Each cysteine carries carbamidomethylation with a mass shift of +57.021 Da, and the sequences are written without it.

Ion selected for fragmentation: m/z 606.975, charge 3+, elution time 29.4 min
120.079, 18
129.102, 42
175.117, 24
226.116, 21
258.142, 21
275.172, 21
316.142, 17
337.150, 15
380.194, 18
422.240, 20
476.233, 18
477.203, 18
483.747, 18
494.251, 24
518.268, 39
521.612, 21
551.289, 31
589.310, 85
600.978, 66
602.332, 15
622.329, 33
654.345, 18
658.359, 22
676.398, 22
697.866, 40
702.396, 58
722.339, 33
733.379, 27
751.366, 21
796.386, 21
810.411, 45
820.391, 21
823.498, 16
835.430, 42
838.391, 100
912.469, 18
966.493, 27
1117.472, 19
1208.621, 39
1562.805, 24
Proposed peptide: QAGPASVELKSEAEFQK
Chance of being right: 0.90
Elemental formula: C79H127N21O28
Calculated mass: 1817.9159 Da
Bonds covered: 13 of 16
Measured neutral mass: 1817.903 Da
Order taken from the database: Q1-A2, E8-L9, Q16-K17
Marked peaks:
120.079 → immonium F
129.102 → y1-18
258.142 → y2-17
275.172 → y2
337.150 → b4-17
422.240 → y3
483.747 → y8^2
551.289 → y4
600.978 → precursor-18^3
622.329 → y5
654.345 → y11^2
697.866 → y12^2
722.339 → b8-18
733.379 → y13^2
751.366 → y6
810.411 → y15^2
820.391 → y7-18
835.430 → b9-18
838.391 → y7
966.493 → y8
1208.621 → y10
1562.805 → y14

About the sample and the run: Biological source: Cyprinus carpio. The sample: material: skin mucus; treatment: non-exposed control; group: non-exposed control. The digesting enzyme was trypsin. The measurements were made on TripleTOF 5600.